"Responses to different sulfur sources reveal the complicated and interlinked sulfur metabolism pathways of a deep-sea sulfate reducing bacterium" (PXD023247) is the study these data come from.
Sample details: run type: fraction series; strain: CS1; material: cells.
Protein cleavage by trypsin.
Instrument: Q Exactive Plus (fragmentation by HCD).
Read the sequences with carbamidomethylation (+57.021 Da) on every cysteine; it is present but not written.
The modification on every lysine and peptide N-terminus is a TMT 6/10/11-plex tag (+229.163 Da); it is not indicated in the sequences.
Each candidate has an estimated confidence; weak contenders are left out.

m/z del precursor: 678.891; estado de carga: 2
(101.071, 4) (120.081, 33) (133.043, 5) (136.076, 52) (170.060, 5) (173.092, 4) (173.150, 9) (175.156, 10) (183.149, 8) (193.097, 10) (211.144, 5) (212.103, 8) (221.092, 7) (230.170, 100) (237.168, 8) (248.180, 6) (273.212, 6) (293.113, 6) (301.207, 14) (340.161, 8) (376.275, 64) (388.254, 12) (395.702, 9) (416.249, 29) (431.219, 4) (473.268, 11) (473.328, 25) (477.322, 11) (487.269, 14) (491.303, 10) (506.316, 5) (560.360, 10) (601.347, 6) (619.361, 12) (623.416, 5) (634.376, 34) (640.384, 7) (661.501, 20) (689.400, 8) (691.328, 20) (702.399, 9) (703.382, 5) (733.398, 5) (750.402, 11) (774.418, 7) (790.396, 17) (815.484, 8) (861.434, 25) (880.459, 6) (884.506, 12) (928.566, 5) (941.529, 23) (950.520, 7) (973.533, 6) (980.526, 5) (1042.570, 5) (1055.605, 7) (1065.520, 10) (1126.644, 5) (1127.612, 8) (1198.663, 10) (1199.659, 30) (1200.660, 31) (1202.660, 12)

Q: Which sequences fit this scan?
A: WGPFYTK
Estimated probability: 95%
Alternatives: none

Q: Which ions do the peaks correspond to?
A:
ion	m/z
F immonium	120.081
Y immonium	136.076
whole tag	230.170
y1+	376.275
a1+	388.254
b1+	416.249
b2+	473.268
y2+	477.322
y3+	640.384
b5+	880.459
y5+	884.506
y6+	941.529